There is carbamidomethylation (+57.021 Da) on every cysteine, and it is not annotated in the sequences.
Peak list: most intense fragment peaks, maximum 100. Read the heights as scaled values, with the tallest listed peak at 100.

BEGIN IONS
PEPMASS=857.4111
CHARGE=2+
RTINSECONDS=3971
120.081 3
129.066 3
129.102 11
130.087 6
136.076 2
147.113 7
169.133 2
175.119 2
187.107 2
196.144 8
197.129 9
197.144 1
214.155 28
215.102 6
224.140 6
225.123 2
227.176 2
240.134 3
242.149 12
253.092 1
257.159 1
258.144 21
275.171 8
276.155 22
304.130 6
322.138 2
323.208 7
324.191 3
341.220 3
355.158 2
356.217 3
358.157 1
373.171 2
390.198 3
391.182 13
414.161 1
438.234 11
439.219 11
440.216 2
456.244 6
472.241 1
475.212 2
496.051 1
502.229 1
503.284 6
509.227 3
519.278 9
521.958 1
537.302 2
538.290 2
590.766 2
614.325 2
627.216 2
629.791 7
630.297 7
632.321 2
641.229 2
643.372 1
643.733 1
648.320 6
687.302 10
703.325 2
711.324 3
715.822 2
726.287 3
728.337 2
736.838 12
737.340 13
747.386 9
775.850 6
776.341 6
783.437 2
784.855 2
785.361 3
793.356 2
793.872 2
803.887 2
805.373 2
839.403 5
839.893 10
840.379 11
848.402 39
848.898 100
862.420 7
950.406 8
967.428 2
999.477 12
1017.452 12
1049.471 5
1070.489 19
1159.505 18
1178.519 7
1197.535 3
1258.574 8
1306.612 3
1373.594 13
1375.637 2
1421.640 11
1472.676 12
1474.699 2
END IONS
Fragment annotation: 848.898 prec-NH3++ | 848.402 prec-H2O++ | 214.155 a(2) | 276.155 y(2) | 258.144 y(2)-H2O | 1159.505 y(9) | 737.340 y(12)++ 13C | 1373.594 y(11) | 391.182 y(3) | 999.477 y(8) | 242.149 b(2) | 1472.676 y(12) | 736.838 y(12)++ | 1421.640 b(12)-NH3 | 439.219 b(4)-NH3 | 129.102 y(1)-H2O | 438.234 b(4)-H2O | 687.302 y(11)++ | 747.386 y(6) | 519.278 y(4) | 950.406 b(8)-NH3 | 1258.574 y(10) | 1178.519 b(10)-NH3 | 630.297 y(10)++ 13C | 629.791 y(10)++ | 323.208 b(3)-H2O | 147.113 y(1) | 862.420 y(7) | 775.850 b(13)-NH3++ | 456.244 b(4) | 224.140 b(2)-H2O | 648.320 y(5) | 130.087 y(1)-NH3 | 215.102 internal VD | 1049.471 b(9)-NH3 | 711.324 b(12)-NH3++ | 324.191 b(3)-NH3 | 1306.612 b(11)-NH3 | 785.361 y(13)-NH3++ 13C | 341.220 b(3) | 967.428 b(8) | 784.855 y(13)-NH3++ | 537.302 b(5)-H2O | 373.171 y(3)-H2O | 225.123 b(2)-NH3 | 187.107 internal VD-CO | 538.290 b(5)-NH3 | 475.212 b(8)-H2O++ | 472.241 internal DVEK | 253.092 internal HD
Putative peptide: QIVDVCHDVEKDEK, probability 99%
Precursor mass error: +2.2 ppm
From protein: Probable ATP-dependent RNA helicase DDX5 (DDX5, P17844)
Protein positions: 315-328
Observed mass: 1712.808 Da
Stretches of unproven order: Q1-I2

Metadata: Sample source (organism): Homo sapiens. Sample conditions: material: peripheral blood mononuclear cell nuclear extract; treatment: none (nuclear proteome); extract: nuclear extract, FASP digest; method: label-free, SAX fractionation; fraction: SAX pH 8. Fragmentation was done with HCD.